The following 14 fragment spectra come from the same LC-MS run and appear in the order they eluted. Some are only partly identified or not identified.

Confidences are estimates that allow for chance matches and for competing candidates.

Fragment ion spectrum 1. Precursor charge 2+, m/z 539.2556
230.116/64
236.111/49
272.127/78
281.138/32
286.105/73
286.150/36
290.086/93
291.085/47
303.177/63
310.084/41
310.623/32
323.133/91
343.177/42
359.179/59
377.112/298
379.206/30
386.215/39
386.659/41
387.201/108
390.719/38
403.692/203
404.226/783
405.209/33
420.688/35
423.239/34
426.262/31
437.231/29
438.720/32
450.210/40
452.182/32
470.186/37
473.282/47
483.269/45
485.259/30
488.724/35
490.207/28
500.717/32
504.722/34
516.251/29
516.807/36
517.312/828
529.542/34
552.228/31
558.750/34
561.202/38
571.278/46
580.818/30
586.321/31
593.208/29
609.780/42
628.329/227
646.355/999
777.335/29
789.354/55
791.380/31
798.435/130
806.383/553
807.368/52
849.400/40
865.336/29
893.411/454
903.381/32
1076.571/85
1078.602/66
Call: (+27.99)-GVSC(+57.02)EITQR (probable)
Peak assignments: 272.127 (b3); 286.150 (y2-NH3); 303.177 (y2); 377.112 (internal SC(+57.02)E); 386.215 (y3-H2O); 387.201 (y3-NH3); 403.692 (y6(2+)); 404.226 (y3); 517.312 (y4); 561.202 (b5); 628.329 (y5-H2O); 646.355 (y5); 789.354 (y6-NH3); 806.383 (y6); 893.411 (y7); 903.381 (b8)

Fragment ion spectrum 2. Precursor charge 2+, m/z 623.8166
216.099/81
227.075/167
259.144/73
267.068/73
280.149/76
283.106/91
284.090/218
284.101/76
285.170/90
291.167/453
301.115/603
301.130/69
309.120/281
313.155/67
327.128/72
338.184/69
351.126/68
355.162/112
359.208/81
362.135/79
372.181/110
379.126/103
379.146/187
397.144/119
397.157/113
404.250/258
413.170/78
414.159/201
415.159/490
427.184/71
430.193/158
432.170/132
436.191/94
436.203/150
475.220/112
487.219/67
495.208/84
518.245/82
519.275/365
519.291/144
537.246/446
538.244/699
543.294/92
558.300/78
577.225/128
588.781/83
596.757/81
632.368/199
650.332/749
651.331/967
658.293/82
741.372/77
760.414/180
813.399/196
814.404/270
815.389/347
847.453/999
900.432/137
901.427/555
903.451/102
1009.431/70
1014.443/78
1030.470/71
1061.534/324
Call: unassigned

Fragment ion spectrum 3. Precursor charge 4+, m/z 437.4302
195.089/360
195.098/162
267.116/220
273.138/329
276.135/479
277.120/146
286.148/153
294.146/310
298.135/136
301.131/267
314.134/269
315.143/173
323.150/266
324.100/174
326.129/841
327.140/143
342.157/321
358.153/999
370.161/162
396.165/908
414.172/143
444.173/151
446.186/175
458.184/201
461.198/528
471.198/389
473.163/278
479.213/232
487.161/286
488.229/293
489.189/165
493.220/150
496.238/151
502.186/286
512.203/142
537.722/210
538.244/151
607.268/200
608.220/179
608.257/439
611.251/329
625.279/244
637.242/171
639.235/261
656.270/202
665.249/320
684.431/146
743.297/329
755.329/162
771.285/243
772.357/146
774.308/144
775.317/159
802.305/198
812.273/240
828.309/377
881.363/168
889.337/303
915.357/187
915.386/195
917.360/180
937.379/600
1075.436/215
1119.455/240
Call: YMGHYYC(+57.02)FHGHQF (probable)
Peak assignments: 267.116 (a2); 276.135 (y2-H2O); 277.120 (y2-NH3); 294.146 (y2); 414.172 (y3-NH3); 458.184 (y7-NH3(2+)); 461.198 (a4); 471.198 (y4-NH3); 488.229 (y4); 489.189 (b4); 608.257 (y5-NH3); 625.279 (y5); 755.329 (y6-NH3); 772.357 (y6); 915.357 (y7-NH3)

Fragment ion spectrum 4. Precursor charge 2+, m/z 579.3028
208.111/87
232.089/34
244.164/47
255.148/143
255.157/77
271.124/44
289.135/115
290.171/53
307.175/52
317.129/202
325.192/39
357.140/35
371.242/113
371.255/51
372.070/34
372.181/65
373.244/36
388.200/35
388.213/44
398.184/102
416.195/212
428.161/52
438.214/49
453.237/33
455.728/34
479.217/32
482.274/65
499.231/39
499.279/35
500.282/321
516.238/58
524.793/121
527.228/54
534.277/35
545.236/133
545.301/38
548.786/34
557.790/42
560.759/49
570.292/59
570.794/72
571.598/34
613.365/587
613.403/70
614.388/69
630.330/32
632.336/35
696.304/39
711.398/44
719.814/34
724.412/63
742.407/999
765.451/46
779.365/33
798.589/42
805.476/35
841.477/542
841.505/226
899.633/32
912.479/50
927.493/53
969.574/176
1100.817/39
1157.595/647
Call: (+27.99)-C(+57.02)KVEIEVPR (probable)
Peak assignments: 255.148 (y2-NH3); 289.135 (a2); 317.129 (b2); 371.242 (y3); 388.200 (a3); 398.184 (b3-H2O); 416.195 (b3); 482.274 (y4-H2O); 500.282 (y4); 527.228 (b4-H2O); 545.236 (b4); 570.292 (prec-H2O(2+)); 570.794 (prec-NH3(2+)); 613.365 (y5); 742.407 (y6); 841.477 (y7); 969.574 (y8); 1157.595 (prec)

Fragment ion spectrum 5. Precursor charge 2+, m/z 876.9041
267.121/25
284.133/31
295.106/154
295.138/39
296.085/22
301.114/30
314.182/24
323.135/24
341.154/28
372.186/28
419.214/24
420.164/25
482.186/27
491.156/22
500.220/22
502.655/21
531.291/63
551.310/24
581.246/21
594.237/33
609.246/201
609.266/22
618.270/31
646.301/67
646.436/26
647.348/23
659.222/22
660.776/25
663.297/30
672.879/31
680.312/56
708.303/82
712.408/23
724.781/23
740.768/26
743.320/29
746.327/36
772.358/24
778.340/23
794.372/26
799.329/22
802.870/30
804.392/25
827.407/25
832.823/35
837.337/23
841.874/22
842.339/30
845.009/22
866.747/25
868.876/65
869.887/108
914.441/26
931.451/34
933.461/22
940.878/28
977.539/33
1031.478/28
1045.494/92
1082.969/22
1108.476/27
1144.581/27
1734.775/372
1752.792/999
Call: (+27.99)-HEWQVNGLDDIQDR (outside chance)
Peak assignments: 295.106 (b2); 531.291 (y4); 581.246 (a4); 609.246 (b4); 708.303 (b5); 743.320 (y6-H2O); 794.372 (y13(2+)); 931.451 (y8); 1045.494 (y9); 1144.581 (y10); 1752.792 (prec)

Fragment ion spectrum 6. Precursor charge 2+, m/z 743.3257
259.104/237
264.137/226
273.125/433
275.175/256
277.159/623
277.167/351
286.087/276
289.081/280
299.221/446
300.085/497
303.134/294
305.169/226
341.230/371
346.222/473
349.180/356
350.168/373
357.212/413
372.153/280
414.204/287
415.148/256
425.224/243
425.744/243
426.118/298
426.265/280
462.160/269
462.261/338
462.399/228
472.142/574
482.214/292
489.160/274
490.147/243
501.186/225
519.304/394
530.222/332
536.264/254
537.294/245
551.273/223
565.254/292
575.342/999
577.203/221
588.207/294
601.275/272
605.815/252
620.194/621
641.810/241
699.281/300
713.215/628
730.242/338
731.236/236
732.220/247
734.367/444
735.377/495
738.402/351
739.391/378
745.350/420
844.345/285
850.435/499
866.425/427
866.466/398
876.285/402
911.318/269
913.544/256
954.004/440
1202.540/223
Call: (+27.99)-DSSGNMQYLLDSK (outside chance)
Peak assignments: 259.104 (internal SGN); 300.085 (b3-H2O); 425.224 (y7-NH3(2+)); 462.261 (y4); 489.160 (b5); 575.342 (y5); 620.194 (b6); 730.242 (b7-H2O); 731.236 (b7-NH3); 738.402 (y6); 866.466 (y7); 911.318 (b8)

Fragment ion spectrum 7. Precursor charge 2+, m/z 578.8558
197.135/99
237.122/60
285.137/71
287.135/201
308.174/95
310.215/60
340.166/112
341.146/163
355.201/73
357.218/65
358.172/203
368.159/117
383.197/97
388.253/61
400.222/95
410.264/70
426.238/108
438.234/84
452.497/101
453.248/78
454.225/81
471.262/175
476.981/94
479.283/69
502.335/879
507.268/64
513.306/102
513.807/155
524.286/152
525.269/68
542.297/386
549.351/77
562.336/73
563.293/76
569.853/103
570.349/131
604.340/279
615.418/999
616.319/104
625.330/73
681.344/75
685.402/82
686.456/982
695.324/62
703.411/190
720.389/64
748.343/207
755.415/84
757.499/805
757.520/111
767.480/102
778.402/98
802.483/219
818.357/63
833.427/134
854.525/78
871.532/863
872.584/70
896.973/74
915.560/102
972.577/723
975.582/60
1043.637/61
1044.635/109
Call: LATNAAITVLR(+14.02) (probable)
Peak assignments: 287.135 (internal ATN); 358.172 (internal ATNA); 383.197 (b4-NH3); 400.222 (b4); 453.248 (b5-H2O); 454.225 (b5-NH3); 471.262 (b5); 502.335 (y4); 513.306 (y10-H2O(2+)); 513.807 (y10-NH3(2+)); 524.286 (b6-H2O); 525.269 (b6-NH3); 542.297 (b6); 569.853 (prec-H2O(2+)); 570.349 (prec-NH3(2+)); 615.418 (y5); 686.456 (y6); 757.499 (y7); 854.525 (y8-NH3); 871.532 (y8); 972.577 (y9); 1043.637 (y10)

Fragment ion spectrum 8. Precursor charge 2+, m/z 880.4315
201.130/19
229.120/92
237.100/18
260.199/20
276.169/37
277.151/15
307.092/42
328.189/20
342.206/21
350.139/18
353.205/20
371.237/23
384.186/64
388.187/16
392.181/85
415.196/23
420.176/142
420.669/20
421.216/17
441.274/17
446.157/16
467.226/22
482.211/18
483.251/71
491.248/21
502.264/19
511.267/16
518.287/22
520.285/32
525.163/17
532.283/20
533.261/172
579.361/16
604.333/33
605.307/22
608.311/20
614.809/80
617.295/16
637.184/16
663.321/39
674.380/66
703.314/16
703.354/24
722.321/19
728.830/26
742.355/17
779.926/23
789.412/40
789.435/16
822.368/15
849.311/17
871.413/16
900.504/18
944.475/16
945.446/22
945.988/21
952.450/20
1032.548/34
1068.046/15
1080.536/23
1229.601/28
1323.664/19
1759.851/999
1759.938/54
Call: (+27.99)-YDLLFQYDREELK (probable)
Peak assignments: 260.199 (y2); 307.092 (b2); 392.181 (a3); 415.196 (internal REE); 420.176 (b3); 518.287 (y4); 533.261 (b4); 605.307 (y9-H2O(2+)); 674.380 (y5); 789.412 (y6); 871.413 (prec-H2O(2+)); 1080.536 (y8); 1323.664 (y10-NH3); 1759.851 (prec)

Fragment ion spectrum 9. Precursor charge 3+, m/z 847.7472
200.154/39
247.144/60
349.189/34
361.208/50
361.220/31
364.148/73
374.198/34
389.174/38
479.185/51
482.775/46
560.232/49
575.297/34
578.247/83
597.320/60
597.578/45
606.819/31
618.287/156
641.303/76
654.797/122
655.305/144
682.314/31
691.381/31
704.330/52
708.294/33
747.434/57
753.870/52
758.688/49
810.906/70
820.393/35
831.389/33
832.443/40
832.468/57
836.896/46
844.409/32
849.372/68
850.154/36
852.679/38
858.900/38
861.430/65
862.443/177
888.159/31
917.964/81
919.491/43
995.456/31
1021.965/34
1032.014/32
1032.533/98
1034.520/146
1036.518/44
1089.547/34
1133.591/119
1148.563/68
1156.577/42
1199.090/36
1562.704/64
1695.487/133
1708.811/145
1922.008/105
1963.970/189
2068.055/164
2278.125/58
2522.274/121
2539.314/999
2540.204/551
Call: FDTDVELTYFHHGGILNYMIR (probable)
Peak assignments: 364.148 (b3); 479.185 (b4); 560.232 (b5-H2O); 578.247 (b5); 810.906 (y13(2+)); 861.430 (y14(2+)); 917.964 (y15(2+)); 1032.014 (y17(2+)); 1089.547 (y18(2+)); 1156.577 (y10-NH3); 1562.704 (b13); 1963.970 (y16)

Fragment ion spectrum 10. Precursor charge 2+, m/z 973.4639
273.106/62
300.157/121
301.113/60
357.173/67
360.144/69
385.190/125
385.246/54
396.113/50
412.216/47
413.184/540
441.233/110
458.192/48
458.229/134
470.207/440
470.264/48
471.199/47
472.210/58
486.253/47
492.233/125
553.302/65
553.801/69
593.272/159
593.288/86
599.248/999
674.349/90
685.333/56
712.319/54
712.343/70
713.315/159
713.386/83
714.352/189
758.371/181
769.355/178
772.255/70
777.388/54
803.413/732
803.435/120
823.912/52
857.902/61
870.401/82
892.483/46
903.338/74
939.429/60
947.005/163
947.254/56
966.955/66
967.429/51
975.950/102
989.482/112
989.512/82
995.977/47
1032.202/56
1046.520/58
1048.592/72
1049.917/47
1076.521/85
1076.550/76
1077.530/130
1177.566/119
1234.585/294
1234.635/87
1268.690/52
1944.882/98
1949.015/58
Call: C(+39.99)GVIGEIGTSWPITESEK (favoured)
Peak assignments: 300.157 (internal IGE); 357.173 (internal GEIG); 385.190 (a4); 413.184 (b4); 441.233 (internal PITE); 470.207 (b5); 492.233 (y4); 593.272 (y5); 599.248 (b6); 674.349 (y12(2+)); 712.343 (b7); 758.371 (y14-H2O(2+)); 769.355 (b8); 803.413 (y7); 823.912 (y15(2+)); 870.401 (b9); 939.429 (b10-H2O); 989.482 (y8); 1076.521 (y9); 1177.566 (y10); 1234.585 (y11)

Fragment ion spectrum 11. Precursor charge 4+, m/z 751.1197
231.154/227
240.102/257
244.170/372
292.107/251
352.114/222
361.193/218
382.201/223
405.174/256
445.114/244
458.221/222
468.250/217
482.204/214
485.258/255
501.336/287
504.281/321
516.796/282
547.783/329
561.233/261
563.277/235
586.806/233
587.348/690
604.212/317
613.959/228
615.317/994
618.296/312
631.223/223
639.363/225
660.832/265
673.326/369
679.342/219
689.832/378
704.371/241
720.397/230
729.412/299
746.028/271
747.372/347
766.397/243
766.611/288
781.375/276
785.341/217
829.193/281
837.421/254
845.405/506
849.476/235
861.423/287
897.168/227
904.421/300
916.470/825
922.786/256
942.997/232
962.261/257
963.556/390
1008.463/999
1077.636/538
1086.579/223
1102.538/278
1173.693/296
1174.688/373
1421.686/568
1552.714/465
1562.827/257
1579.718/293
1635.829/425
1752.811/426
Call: FKLDFNQDLQEAMTSM(+15.99)GLGKLFSHPK at M+3 (outside chance); else FKLDFNQDLQEAM(+15.99)TSMGLGKLFSHPK at M+3 (outside chance)
The doubt is over which residue is modified.
Peak assignments, taking the likeliest candidate: 244.170 (y2); 468.250 (y4); 504.281 (b4); 615.317 (y5); 689.832 (b11(2+)); 747.372 (b6-H2O); 766.397 (y14-H2O(2+)); 1008.463 (b8)

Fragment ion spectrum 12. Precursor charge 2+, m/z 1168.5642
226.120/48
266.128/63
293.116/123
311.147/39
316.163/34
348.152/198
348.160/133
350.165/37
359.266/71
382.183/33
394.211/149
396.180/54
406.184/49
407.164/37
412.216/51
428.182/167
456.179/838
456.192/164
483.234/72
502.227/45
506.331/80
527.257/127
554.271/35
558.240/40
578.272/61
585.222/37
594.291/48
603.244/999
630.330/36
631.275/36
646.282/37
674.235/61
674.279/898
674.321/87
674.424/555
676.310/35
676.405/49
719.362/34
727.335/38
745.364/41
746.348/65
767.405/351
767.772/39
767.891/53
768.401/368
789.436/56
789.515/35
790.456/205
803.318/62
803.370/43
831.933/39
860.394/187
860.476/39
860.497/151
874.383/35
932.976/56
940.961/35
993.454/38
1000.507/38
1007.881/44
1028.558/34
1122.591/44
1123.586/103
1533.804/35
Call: (+27.99)-TYYFAEPQSVDFADPAFLVK (probable)
Peak assignments: 226.120 (internal PQ); 293.116 (b2); 359.266 (y3); 428.182 (a3); 456.179 (b3); 506.331 (y4); 603.244 (b4); 674.279 (b5); 674.321 (internal PQSVDF); 674.424 (y6); 767.405 (y14(2+)); 789.436 (y7); 803.318 (b6); 831.933 (y15(2+)); 860.497 (y8); 940.961 (y17(2+)); 1122.591 (y10); 1533.804 (y14)

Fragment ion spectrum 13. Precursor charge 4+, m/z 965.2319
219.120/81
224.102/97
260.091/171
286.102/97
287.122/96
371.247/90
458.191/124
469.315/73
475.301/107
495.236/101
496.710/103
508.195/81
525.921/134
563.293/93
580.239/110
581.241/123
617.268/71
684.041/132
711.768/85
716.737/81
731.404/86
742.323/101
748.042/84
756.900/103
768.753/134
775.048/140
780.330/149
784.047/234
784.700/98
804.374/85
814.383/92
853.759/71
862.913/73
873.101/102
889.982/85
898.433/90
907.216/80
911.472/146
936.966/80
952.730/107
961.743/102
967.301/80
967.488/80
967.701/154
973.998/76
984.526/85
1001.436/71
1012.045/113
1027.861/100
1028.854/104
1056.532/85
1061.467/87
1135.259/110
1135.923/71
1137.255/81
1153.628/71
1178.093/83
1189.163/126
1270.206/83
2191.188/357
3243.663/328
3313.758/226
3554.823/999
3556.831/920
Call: unknown

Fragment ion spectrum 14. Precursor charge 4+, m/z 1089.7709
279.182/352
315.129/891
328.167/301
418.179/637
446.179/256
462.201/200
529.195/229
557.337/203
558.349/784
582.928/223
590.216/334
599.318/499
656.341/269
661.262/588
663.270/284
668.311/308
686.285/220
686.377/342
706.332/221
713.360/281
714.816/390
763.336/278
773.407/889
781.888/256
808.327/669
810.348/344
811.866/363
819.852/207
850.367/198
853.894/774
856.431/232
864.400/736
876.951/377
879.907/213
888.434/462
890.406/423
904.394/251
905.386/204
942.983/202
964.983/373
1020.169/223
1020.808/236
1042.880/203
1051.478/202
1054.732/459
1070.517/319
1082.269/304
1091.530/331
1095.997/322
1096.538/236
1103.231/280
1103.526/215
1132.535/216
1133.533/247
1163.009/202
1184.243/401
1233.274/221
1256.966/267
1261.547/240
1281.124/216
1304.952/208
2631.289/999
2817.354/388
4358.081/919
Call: AQDMGSAFIQTQQLNAAMADTFLEHMC(+57.02)LLDIDSEPTIAR at M+3 (uncertain); else AQDMGSAFIQTQQLN(+0.98)AAMADTFLEHMC(+57.02)LLDIDSEPTIAR at M+2 (outside chance)
A deamidated peptide is hard to tell from a heavier isotope of the unmodified one.
Peak assignments, taking the likeliest candidate: 315.129 (b3); 557.337 (y5); 590.216 (b6); 661.262 (b7); 686.377 (y6); 773.407 (y7); 808.327 (b8); 888.434 (y8); 904.394 (b9-NH3); 1261.547 (b12-NH3)

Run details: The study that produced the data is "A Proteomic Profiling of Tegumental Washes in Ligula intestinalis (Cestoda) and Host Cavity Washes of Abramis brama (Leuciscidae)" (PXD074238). The study characterises the host–parasite interface between Ligula intestinalis plerocercoids and their fish host, the common bream. Proteomes of tegumental washes from the parasite surface and of body cavity washes from infected and uninfected bream were compared, with each sample run in duplicate. Experimental condition: extract: PBS wash with protease inhibitors. The proteins underwent trypsin digestion. Source instrument: timsTOF Pro.